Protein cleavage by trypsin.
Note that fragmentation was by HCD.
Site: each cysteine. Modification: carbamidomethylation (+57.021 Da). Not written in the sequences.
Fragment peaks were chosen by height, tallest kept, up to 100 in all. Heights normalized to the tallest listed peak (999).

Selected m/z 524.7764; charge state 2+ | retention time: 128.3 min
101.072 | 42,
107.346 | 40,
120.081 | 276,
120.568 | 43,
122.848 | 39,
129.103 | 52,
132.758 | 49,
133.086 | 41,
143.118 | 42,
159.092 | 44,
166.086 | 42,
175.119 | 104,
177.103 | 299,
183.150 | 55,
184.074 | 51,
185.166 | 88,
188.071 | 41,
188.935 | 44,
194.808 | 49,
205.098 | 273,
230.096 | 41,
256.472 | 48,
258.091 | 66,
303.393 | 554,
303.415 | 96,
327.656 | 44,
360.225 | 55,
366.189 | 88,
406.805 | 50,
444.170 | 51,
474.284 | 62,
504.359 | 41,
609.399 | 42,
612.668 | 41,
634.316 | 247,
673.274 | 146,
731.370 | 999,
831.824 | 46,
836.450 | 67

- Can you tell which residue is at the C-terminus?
  Arginine (R).

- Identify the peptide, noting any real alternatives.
  GFLPCWIR
Estimated probability: 0.99

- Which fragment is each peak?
  175.119	y1
474.284	y3
634.316	y4
731.370	y5
366.189	y5++
205.098	b2
177.103	a2
230.096	internal PC-CO
258.091	internal PC
444.170	internal PCW
120.081	F immonium
159.092	W immonium